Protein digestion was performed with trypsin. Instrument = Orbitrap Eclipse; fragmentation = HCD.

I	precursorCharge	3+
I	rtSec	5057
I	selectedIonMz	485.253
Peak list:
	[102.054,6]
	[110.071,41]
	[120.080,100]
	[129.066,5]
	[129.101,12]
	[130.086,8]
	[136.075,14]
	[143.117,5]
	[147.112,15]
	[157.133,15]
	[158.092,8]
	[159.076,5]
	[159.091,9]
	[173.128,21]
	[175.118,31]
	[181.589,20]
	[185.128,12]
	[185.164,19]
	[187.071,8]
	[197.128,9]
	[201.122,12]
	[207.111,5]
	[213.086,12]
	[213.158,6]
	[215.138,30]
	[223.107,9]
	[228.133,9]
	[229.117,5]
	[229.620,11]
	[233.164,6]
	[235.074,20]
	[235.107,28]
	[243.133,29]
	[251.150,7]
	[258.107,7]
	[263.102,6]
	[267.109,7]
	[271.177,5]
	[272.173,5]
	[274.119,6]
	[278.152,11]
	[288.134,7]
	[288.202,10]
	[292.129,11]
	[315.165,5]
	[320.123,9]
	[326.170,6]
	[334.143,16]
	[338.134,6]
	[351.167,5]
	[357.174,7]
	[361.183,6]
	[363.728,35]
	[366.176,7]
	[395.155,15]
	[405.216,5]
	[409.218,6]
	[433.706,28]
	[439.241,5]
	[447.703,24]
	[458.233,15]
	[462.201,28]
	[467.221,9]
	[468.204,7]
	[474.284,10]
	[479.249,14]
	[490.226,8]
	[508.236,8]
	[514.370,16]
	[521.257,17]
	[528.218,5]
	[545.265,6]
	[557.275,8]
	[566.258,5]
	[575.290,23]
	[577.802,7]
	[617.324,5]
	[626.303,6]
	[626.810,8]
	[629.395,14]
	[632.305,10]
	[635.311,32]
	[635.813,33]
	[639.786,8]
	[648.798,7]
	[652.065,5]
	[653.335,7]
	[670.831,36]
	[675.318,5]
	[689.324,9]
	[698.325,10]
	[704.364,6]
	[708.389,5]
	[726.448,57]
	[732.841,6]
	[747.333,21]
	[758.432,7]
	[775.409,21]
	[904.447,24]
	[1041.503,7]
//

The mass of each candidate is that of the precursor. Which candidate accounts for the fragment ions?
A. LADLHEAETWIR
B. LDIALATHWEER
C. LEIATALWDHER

Option: A; peptide: LADLHEAETWIR.

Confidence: near certain
Annotated peaks:
mz,ion
110.071,imm. H
670.831,y11++
635.813,y10++ isotope
635.311,y10++
175.118,y1
904.447,y7
775.409,y6
521.257,y8++
157.133,a2
479.249,p-H2O+++
185.128,b2
288.202,y2
474.284,y3
159.091,imm. W
158.092,y1-NH3
626.810,y10-H2O++ isotope
577.802,y9++
1041.503,y8
366.176,DLH internal
704.364,y5
102.054,imm. E
626.303,y10-H2O++
271.177,y2-NH3